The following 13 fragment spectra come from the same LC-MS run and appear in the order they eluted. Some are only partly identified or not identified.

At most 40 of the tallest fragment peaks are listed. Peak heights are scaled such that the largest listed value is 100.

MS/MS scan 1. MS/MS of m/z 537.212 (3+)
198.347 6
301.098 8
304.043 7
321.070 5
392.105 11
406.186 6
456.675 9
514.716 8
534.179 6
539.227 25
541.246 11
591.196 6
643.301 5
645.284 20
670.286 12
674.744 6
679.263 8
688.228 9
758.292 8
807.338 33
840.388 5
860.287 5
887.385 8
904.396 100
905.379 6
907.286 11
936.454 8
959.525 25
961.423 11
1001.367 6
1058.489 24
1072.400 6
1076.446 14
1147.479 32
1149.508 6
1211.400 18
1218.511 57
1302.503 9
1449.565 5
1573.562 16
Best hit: C[+57.0215]C[+57.0215]AAAD[+57.0215]PHEC[+57.0215]YAK [more likely than not, 75%]; something else [less likely, 25%]
Identified fragments: b2+ 321.070; b3+ 392.105; b5+ 534.179; y4+ 541.246; y11++ 645.284; y5+ 670.286; b6-H2O+ 688.228; PHEC[+57.0215]YA internal 758.292; y6+ 807.338; y7-NH3+ 887.385; y7+ 904.396; y8+ 1076.446; y9+ 1147.479; b10-H2O+ 1211.400; y10+ 1218.511; y12+ 1449.565

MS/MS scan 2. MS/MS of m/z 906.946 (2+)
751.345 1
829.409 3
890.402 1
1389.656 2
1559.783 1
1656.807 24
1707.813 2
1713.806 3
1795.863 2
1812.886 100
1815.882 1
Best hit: VGPP[+15.9949]GPSGNAGPP[+15.9949]GPP[+15.9949]GPAGK [less likely, 25%]; something else [more likely than not, 75%]
Identified fragments: b11-NH3+ 890.402; y16+ 1389.656; y19+ 1656.807; y20+ 1713.806; p+ 1812.886

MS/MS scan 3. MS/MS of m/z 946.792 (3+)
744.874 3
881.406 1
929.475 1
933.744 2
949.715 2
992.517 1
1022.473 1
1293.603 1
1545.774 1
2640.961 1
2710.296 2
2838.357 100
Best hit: GAP[+15.9949]GEKGEGGPP[+15.9949]GVAGPP[+15.9949]GGSGPAGPP[+15.9949]GPQGVK [less likely, 30%]; something else [more likely than not, 70%]
Identified fragments: y17++ 744.874; b21++ 881.406; b25++ 1022.473; b15+ 1293.603; y18+ 1545.774; y31+ 2710.296; p+ 2838.357

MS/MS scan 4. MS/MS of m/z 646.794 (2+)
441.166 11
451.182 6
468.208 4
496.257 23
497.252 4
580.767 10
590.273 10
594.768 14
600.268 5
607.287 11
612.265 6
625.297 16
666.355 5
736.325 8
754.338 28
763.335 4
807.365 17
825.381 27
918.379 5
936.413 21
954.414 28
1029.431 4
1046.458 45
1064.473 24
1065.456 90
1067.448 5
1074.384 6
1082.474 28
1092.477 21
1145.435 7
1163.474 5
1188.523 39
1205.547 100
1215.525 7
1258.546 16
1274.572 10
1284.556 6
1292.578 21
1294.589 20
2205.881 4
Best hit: N[-17.0265]LQEAEEWYK [more likely than not, 75%]; something else [less likely, 25%]
Identified fragments: b4-NH3+ 451.182; b4+ 468.208; y3+ 496.257; y4-H2O+ 607.287; y4+ 625.297; y5-H2O+ 736.325; y5+ 754.338; y6-H2O+ 807.365; y6+ 825.381; y7-H2O+ 936.413; y7+ 954.414; y8-H2O+ 1064.473; y8-NH3+ 1065.456; y8+ 1082.474; p+ 1292.578

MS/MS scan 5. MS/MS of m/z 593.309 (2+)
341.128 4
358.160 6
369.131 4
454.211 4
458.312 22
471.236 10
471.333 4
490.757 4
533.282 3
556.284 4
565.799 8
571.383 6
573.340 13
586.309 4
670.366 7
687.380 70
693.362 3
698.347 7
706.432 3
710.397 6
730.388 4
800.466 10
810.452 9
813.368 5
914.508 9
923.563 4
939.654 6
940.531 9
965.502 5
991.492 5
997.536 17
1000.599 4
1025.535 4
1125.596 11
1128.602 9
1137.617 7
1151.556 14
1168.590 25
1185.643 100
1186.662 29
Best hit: GMT[-18.0106]NINDGLLR [highly likely, 90%]
Modified residues: dehydration on T3
Source protein: Inter-alpha-trypsin inhibitor heavy chain H3 (ITIH3, Q06033)
Identified fragments: y4+ 458.312; y9-NH3++ 490.757; y10-NH3++ 556.284; y5+ 573.340; y6+ 687.380; y7+ 800.466; y8+ 914.508; y9+ 997.536; y10+ 1128.602

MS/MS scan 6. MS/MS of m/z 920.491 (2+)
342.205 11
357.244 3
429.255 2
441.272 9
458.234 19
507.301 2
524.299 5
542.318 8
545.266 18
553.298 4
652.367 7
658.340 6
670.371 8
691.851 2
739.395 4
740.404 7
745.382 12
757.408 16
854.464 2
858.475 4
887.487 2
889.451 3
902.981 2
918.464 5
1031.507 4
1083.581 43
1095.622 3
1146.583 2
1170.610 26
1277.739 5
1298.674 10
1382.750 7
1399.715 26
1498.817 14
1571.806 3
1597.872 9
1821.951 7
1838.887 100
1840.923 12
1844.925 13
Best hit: [+43.0058]-LDVSSLSGEERVPAIPK [less likely, 35%]; something else [more likely than not, 65%]
Identified fragments: y3+ 357.244; b5+ 545.266; b6+ 658.340; b7+ 745.382; y10+ 1095.622; y12-H2O+ 1277.739; y13+ 1382.750

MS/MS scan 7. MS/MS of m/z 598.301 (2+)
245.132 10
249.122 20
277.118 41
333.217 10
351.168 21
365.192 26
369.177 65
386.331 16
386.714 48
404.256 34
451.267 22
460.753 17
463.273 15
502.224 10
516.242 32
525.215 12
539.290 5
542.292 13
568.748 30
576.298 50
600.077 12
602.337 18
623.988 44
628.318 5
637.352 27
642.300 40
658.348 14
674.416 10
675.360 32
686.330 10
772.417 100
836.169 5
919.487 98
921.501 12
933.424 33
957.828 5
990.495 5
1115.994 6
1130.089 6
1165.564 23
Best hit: FEFPVGDAVSK [almost certain, 99%]
Modified residues: none
Identified fragments: a2+ 249.122; b2+ 277.118; y3+ 333.217; PVGD internal 369.177; y8++ 386.714; y4+ 404.256; y6+ 576.298; y7-NH3+ 658.348; y7+ 675.360; y8+ 772.417; y9+ 919.487

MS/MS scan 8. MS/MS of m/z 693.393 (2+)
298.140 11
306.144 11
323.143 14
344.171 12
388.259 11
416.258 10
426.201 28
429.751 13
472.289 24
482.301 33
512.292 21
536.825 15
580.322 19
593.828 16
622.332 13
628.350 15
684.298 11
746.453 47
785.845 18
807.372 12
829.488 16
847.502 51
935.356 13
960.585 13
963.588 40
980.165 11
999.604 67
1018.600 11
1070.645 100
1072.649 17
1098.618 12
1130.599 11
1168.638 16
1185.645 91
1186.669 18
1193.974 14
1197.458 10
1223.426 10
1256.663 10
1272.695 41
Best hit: unassigned

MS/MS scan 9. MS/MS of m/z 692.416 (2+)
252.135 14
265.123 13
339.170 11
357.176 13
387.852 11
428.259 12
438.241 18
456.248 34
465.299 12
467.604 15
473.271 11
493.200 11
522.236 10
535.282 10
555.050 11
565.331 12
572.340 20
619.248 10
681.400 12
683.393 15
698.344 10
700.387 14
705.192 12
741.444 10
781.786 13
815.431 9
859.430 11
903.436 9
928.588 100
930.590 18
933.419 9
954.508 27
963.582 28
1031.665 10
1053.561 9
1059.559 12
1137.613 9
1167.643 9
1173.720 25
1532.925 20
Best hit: S[-18.0106]SLSVPYVIVPLK [less likely, 20%]; SS[-18.0106]LSVPYVIVPLK [less likely, 20%]; something else [about even, 60%]
Identified fragments, taking the likeliest candidate: b3-H2O+ 252.135; b4-H2O+ 339.170; b4+ 357.176; b5-H2O+ 438.241; b5+ 456.248; b6-H2O+ 535.282; PYVIV internal 572.340; b7-H2O+ 698.344; b8+ 815.431; y8+ 928.588

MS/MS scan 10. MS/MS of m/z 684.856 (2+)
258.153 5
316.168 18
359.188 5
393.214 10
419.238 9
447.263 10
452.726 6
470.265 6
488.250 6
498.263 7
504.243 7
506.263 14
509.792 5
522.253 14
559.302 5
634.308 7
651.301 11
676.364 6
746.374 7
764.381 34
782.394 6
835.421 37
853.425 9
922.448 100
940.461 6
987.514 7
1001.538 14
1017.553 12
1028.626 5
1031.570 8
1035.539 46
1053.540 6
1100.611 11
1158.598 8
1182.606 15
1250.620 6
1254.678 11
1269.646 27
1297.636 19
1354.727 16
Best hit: no confident match

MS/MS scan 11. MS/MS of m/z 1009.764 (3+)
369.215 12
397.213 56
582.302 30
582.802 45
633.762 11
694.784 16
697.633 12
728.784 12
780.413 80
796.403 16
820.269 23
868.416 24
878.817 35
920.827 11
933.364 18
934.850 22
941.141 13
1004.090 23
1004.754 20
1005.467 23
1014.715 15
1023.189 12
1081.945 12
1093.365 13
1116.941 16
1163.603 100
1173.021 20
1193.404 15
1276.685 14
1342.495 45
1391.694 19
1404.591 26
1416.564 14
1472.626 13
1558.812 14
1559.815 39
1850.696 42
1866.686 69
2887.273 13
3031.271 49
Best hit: SHC[+57.0215]IAEVENDEMPADLPSLAADFVESK plus an iron(III) ion in place of three protons (+52.911 Da), site not determined [about even, 40%]; something else [about even, 60%]
Identified fragments: PSLA internal 369.215; PADL internal 397.213; y11++ 582.302; y15++ 780.413; p-NH3+++ 1004.090; b9+ 1093.365; b20++ 1116.941; y11+ 1163.603; y12+ 1276.685; y13+ 1391.694; y15+ 1559.815

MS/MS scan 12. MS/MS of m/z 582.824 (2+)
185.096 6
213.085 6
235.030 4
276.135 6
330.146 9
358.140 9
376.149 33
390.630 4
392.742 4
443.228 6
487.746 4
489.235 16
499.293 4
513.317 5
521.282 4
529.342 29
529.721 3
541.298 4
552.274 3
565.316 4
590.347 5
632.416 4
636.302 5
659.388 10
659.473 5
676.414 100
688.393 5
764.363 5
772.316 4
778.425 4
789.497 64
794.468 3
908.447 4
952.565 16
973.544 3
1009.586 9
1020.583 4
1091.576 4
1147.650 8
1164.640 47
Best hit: unassigned

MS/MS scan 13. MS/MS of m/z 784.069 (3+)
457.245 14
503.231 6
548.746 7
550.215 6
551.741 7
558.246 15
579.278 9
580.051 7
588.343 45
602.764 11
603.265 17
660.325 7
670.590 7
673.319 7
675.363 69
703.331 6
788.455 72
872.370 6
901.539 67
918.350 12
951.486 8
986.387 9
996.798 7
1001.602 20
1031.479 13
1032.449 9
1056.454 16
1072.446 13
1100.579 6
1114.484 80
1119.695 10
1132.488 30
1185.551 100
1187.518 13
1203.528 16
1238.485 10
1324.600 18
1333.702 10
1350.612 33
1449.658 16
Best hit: N[+0.9840]NNEKDMALTAFVLISLQEAK [about even, 60%]; NN[+0.9840]NEKDMALTAFVLISLQEAK [less likely, 20%]; NNN[+0.9840]EKDMALTAFVLISLQEAK [less likely, 10%]
Source protein: Complement C3 (C3, P01024)
Identified fragments, taking the likeliest candidate: y4-H2O+ 457.245; b10-NH3++ 558.246; y5+ 588.343; y6+ 675.363; y7+ 788.455; y8+ 901.539; b8+ 918.350; b10-H2O+ 1114.484; b10+ 1132.488; b11+ 1203.528; b12+ 1350.612; b13+ 1449.658

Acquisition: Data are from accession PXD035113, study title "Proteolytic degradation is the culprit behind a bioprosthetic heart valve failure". The origin of the sample is Homo sapiens. Digestion of the proteins employed trypsin. Acquisition instrument: maXis.